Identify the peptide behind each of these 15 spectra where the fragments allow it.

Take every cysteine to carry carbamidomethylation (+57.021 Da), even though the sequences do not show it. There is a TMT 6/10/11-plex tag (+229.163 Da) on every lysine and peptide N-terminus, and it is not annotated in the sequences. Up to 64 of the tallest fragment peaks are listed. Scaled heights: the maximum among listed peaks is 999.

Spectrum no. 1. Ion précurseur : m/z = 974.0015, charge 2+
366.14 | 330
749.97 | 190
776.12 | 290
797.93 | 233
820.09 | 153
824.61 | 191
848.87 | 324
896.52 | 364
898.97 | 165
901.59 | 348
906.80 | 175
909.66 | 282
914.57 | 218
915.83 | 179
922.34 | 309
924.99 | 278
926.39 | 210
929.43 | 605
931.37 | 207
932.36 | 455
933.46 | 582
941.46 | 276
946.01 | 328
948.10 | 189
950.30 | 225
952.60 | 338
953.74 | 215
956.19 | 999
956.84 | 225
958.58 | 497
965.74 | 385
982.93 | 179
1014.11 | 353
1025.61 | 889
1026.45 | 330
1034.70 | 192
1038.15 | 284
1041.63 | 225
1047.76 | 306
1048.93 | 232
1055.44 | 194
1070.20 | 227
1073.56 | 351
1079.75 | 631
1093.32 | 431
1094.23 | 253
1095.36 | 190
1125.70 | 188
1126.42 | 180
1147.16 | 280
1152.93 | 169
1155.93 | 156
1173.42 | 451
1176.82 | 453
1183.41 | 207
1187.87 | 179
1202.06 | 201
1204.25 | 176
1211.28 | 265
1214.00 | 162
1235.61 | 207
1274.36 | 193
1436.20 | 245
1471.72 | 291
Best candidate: no peptide assigned
Neutral mass: 1945.988 Da

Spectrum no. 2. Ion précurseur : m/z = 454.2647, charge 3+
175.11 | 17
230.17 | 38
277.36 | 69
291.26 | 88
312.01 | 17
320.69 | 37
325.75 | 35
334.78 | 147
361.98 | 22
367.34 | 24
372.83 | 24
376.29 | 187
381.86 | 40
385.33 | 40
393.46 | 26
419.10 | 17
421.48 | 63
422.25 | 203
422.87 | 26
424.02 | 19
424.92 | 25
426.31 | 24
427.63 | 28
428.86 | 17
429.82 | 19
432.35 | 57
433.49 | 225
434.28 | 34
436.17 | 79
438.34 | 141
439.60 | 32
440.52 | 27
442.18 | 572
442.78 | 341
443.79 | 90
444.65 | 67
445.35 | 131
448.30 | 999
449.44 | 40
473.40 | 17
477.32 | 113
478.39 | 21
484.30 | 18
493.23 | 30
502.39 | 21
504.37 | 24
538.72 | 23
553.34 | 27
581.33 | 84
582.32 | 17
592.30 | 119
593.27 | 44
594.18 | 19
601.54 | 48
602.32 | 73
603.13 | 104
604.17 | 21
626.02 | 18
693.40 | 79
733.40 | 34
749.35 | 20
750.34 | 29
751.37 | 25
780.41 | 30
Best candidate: LTHSTDTK (85%)
Calculated monoisotopic mass: 1359.7764 Da
Mass error: -3.0 ppm
Intensity explained: 46%
Bonds covered: 5 of 7
Neutral mass: 1359.772 Da
Ions assigned: b3^2 = 291.26 | b4^2 = 334.78 | y1 = 376.29 | b5^2 = 385.33 | b2-H2O = 426.31 | b6^2 = 442.78 | parent-H2O^3 = 448.30 | y2 = 477.32 | y2 M+1 = 478.39 | b7^2 = 493.23 | a3 = 553.34 | b3 = 581.33 | b3 M+1 = 582.32 | y3 = 592.30 | y3 M+1 = 593.27 | y4 = 693.40 | y5 = 780.41

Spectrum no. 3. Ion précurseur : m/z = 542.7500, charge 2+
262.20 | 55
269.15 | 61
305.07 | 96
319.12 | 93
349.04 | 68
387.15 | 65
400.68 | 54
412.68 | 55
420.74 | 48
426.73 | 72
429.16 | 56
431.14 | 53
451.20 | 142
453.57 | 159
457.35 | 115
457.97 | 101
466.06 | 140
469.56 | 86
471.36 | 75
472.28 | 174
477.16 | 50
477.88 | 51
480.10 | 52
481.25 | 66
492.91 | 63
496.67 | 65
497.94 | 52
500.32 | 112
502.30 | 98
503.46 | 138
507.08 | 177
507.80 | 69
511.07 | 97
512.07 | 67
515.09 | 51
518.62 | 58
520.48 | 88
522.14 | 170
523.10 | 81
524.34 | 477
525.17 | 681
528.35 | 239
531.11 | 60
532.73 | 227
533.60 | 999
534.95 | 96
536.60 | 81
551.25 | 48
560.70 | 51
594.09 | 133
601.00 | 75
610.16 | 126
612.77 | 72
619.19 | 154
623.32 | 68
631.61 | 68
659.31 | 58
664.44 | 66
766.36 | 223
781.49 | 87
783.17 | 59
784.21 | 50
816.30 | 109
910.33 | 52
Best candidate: not identified
Neutral mass: 1083.485 Da

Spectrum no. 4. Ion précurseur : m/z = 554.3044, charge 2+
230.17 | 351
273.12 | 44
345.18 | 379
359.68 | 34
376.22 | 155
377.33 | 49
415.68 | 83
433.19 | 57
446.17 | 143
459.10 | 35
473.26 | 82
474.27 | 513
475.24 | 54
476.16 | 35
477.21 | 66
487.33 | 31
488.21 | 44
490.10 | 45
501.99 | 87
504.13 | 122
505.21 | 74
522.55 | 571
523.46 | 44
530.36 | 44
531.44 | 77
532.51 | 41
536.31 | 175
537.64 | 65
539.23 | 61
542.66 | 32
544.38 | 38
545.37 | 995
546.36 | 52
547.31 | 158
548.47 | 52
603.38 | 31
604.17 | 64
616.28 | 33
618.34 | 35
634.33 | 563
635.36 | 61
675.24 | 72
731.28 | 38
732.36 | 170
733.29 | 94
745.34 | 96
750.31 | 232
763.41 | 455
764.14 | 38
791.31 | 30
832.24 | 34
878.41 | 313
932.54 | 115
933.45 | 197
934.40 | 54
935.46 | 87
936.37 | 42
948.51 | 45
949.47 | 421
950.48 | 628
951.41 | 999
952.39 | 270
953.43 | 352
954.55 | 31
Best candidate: DSDGAGK (55%)
Neutral mass: 1106.594 Da
Ions assigned: b1 = 345.18 | y1 = 376.22 | y1 M+1 = 377.33 | y2 = 433.19 | y3-NH3 = 487.33 | y4-NH3 = 544.38 | parent-H2O^2 = 545.37 | b3 = 547.31 | b3 M+1 = 548.47 | b5 = 675.24 | b6 = 732.36 | b6 M+1 = 733.29 | y6-H2O = 745.34 | y6 = 763.41

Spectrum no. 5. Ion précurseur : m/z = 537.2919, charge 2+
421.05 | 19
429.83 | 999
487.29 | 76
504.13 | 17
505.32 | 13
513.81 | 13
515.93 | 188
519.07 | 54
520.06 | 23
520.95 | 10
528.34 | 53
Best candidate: unassigned
Neutral mass: 1072.569 Da

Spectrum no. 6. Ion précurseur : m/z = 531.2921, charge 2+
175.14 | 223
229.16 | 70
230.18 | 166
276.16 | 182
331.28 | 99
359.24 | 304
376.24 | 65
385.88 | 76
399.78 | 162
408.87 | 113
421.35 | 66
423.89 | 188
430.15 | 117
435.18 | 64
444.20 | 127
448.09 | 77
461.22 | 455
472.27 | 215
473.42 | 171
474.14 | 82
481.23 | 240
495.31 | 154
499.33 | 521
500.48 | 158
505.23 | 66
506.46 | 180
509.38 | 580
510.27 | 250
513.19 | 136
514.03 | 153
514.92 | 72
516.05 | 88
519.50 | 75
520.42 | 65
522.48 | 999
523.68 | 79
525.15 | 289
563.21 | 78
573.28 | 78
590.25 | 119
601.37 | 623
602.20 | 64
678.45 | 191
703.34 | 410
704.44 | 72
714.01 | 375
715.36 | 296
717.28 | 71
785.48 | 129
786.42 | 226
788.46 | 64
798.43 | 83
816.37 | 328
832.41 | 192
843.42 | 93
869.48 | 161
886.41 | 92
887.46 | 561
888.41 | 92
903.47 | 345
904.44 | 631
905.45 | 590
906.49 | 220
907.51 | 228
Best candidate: EIENTAR (90%)
Calculated monoisotopic mass: 1060.5716 Da
Mass error: -1.8 ppm
Intensity explained: 40%
Bonds covered: 6 of 6
Species: Rattus norvegicus
Neutral mass: 1060.570 Da
Ions assigned: y1 = 175.14 | y2-NH3 = 229.16 | a1 = 331.28 | b1 = 359.24 | a2 or y4-NH3 = 444.20 | y4 = 461.22 | b2 = 472.27 | parent-H2O^2 = 522.48 | y5 = 590.25 | b3 = 601.37 | b3 M+1 = 602.20 | y6 = 703.34 | y6 M+1 = 704.44 | b4 = 715.36 | a5 = 788.46 | b5-H2O = 798.43 | b5 = 816.37 | b6-H2O = 869.48 | b6 = 887.46 | b6 M+1 = 888.41

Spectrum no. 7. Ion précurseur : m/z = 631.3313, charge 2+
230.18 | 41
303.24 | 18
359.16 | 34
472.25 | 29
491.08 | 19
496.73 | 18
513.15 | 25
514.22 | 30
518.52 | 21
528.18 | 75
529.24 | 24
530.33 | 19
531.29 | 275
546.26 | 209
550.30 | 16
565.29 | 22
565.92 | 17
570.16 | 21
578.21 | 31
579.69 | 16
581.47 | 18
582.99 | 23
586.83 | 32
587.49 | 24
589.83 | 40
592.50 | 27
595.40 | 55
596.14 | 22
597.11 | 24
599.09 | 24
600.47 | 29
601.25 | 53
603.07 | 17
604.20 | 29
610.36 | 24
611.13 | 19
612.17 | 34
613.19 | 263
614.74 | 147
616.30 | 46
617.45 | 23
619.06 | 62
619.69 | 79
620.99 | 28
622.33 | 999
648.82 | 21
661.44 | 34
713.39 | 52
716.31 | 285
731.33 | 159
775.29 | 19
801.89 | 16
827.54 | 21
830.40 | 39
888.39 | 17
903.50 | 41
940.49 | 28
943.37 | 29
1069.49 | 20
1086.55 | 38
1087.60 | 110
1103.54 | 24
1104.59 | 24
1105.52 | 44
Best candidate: unknown
Neutral mass: 1260.648 Da

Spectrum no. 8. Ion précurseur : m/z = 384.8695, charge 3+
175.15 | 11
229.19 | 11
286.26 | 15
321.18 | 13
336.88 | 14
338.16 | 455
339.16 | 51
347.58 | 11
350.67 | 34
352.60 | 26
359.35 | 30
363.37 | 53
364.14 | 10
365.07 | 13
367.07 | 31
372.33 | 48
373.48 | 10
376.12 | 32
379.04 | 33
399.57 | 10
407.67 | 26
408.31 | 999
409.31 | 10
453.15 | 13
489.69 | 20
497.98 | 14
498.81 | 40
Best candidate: ARNEDYR (80%)
Neutral mass: 1151.587 Da
Ions assigned: y2 = 338.16 | b4^2 = 350.67 | parent-H2O^3 = 379.04 | b5^2 = 408.31

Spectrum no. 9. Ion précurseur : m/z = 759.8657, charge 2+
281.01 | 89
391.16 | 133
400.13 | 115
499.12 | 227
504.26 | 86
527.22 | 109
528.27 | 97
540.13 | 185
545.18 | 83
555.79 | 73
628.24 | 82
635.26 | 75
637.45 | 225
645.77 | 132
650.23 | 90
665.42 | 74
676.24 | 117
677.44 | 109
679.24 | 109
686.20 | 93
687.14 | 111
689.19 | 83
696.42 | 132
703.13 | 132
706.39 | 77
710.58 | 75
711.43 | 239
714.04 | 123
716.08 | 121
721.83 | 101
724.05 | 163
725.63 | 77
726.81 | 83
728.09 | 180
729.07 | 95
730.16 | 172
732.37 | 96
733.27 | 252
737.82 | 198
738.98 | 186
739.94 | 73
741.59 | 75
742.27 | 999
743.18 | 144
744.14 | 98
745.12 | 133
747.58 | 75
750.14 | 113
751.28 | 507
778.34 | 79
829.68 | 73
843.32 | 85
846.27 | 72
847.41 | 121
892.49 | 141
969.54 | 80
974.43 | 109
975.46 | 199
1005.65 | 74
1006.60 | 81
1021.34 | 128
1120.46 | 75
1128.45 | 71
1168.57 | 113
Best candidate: no confident match
Neutral mass: 1517.717 Da

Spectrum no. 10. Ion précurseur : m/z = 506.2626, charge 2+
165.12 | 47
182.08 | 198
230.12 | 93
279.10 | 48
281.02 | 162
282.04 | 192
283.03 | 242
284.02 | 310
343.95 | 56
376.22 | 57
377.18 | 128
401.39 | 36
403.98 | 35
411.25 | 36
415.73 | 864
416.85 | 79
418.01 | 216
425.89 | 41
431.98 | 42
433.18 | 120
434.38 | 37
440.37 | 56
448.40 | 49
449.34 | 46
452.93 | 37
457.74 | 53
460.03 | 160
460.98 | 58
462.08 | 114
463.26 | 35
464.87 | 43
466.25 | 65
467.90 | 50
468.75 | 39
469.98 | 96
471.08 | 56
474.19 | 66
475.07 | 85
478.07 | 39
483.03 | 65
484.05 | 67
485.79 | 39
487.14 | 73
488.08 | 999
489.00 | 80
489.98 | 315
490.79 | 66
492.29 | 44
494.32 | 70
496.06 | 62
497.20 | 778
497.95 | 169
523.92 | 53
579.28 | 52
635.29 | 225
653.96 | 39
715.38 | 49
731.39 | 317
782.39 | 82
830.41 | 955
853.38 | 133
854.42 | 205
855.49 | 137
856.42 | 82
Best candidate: unidentified
Neutral mass: 1010.511 Da

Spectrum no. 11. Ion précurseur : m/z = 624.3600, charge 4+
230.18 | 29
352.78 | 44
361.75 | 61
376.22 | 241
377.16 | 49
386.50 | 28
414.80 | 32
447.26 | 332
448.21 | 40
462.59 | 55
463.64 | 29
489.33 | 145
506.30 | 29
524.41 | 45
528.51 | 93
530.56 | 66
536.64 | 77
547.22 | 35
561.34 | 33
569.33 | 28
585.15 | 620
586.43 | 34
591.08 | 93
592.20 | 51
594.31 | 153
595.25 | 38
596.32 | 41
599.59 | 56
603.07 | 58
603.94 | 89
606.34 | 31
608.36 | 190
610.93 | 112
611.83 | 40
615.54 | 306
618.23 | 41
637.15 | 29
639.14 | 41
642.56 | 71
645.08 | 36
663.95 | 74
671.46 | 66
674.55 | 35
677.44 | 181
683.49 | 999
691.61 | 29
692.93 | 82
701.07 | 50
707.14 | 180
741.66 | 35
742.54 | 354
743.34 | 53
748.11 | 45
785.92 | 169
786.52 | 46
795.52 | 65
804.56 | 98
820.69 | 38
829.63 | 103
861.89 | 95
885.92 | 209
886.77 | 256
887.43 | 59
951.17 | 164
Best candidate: no reliable match
Neutral mass: 2493.411 Da

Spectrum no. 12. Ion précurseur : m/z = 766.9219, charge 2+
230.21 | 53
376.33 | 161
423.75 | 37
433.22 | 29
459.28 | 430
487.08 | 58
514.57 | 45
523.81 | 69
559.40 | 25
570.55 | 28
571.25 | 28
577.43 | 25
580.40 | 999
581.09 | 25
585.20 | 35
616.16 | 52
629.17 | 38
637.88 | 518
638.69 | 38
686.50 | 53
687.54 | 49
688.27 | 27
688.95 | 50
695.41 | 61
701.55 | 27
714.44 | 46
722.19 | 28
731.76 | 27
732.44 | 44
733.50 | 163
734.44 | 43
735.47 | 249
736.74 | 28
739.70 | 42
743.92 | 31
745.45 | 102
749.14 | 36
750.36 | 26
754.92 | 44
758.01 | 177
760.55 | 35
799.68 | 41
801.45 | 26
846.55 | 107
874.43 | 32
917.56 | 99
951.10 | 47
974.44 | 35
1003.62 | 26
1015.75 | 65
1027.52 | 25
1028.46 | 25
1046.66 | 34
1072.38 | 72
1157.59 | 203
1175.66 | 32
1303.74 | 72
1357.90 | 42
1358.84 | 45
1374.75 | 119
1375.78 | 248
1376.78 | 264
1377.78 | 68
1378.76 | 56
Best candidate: none found
Neutral mass: 1531.829 Da

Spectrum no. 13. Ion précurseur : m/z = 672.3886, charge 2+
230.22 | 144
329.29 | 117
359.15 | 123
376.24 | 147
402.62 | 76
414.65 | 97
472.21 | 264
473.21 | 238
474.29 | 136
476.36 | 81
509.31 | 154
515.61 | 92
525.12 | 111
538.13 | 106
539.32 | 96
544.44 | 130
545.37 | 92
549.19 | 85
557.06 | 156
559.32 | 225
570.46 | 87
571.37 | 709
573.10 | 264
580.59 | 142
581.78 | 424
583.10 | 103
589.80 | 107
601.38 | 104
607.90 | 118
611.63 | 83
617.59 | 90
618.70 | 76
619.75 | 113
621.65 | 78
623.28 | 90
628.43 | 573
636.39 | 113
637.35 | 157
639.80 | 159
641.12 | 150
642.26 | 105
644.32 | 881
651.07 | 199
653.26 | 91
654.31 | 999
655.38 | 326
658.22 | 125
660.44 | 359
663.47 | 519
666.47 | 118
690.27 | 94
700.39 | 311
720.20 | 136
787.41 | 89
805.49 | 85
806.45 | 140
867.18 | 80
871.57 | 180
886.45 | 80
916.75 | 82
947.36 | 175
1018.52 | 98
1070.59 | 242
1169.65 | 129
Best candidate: no confident match
Neutral mass: 1342.763 Da

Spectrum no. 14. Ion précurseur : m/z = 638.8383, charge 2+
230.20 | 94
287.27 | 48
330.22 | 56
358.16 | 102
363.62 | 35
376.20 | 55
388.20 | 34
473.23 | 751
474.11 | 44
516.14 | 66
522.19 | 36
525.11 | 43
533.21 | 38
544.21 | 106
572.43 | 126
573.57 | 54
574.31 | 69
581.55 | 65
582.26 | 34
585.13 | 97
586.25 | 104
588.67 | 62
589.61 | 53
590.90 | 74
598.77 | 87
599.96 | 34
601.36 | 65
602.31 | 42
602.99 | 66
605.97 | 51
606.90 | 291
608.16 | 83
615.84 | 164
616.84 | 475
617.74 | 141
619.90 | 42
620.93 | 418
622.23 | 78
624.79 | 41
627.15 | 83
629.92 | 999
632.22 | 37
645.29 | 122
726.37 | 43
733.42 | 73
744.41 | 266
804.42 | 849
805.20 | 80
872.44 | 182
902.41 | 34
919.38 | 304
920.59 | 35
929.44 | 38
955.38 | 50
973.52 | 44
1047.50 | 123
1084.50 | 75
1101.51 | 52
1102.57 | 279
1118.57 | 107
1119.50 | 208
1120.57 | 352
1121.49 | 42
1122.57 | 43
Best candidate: QDATVQTER (98%)
Calculated monoisotopic mass: 1275.6622 Da
Mass error: -0.1 ppm
Intensity explained: 50%
Bonds covered: 8 of 8
Neutral mass: 1275.662 Da
Ions assigned: a1 = 330.22 | b1 = 358.16 | y3-NH3 = 388.20 | b2 = 473.23 | b2 M+1 = 474.11 | y4 = 533.21 | b3 = 544.21 | parent-H2O^2 = 629.92 | y5 = 632.22 | b4 = 645.29 | b5-H2O = 726.37 | y6 = 733.42 | b5 = 744.41 | y7 = 804.42 | b6 = 872.44 | y8-NH3 = 902.41 | y8 = 919.38 | b7 = 973.52 | b8-H2O = 1084.50 | b8 = 1102.57

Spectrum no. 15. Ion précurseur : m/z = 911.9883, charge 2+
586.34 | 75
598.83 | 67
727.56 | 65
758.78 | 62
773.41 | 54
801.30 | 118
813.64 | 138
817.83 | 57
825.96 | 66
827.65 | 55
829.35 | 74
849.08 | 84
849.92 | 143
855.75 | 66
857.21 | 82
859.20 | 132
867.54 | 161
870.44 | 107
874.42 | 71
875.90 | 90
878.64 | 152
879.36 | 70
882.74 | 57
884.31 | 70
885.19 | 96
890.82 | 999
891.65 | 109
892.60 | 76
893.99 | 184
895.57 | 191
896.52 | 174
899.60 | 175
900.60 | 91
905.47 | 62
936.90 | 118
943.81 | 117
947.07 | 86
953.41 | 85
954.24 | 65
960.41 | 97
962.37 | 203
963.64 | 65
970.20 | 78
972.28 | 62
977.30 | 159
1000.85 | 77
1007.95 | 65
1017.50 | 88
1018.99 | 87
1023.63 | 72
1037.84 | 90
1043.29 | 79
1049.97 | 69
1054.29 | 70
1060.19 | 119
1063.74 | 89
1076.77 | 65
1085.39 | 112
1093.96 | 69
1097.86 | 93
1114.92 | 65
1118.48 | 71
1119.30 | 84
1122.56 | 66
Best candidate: not identified
Neutral mass: 1821.962 Da

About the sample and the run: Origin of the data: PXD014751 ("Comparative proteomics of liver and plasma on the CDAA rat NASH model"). Sample origin: Rattus norvegicus. Sample conditions: strain: Han Wistar (RjHan:WI); time: 12 weeks on diet; diet: CDAA and CSAA animals mixed in one TMT plex. Protease: trypsin. Precursors were fragmented using CID; instrument: Orbitrap Fusion Lumos. Fragments were measured at unit resolution, so match them within 0.5 m/z.